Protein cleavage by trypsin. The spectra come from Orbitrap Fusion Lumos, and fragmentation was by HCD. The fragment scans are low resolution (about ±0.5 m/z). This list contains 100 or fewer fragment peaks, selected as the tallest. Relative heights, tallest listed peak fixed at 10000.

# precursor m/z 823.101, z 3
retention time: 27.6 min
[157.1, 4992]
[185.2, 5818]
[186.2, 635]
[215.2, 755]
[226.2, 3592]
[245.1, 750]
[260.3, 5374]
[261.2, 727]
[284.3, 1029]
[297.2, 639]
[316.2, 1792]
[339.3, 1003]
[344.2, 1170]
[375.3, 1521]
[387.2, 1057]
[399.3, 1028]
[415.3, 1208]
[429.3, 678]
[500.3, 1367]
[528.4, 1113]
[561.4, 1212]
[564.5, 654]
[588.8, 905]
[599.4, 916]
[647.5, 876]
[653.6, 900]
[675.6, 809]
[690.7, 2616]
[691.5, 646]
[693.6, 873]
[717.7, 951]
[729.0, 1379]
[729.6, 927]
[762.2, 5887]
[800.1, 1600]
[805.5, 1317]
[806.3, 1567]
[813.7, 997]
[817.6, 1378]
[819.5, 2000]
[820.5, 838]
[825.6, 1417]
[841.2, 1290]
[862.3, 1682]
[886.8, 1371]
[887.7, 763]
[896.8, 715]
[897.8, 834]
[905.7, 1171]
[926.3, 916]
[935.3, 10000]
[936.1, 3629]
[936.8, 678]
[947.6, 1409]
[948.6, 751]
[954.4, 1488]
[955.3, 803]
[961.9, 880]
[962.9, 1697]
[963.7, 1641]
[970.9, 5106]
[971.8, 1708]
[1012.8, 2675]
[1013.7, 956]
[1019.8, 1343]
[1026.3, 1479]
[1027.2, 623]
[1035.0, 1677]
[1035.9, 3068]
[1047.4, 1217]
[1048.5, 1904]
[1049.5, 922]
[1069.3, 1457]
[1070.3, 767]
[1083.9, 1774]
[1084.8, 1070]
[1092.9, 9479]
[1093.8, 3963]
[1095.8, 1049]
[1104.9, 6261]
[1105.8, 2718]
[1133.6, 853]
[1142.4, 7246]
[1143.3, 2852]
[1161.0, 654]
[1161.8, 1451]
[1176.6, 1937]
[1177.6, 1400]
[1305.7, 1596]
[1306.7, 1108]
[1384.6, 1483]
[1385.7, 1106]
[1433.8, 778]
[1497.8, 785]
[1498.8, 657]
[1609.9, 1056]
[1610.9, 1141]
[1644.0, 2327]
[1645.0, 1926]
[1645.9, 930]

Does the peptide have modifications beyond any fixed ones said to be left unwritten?
None.

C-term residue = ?
Lysine, symbol K.

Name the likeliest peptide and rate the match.
ALVDEAPKPLKEGATKEEADDIK
ID confidence: 99%

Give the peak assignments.
a2 (157.1); b2 (185.2); y2 (260.3); b3 (284.3); y3 (375.3); b4 (399.3); a5 (500.3); b5 (528.4); y5 (561.4); y11^2 (588.8); b6 (599.4); y12^2 (653.6); y19^3 or y6 (690.7); y13^2 (717.7); y20^3 (729.0); y21^3 (762.2); y7 (819.5); y7 isotope (820.5); y16^2 (886.8); y17^2 (935.3); y8 (947.6); y8 isotope (948.6); b18^2 (954.4); y18^2 (970.9); y19^2 (1035.0); b20^2 (1047.4); y9 (1048.5); y9 isotope (1049.5); y20^2 (1092.9); b21-18^2 (1095.8); b21^2 (1104.9); y21^2 (1142.4); b22^2 (1161.0); y11 (1176.6); y11 isotope (1177.6); y12 (1305.7); y12 isotope (1306.7); y13 (1433.8); y15 (1644.0); y15 isotope (1645.0)

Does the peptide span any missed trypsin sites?
Missed cleavages: 2; C-terminal to K11 and K16.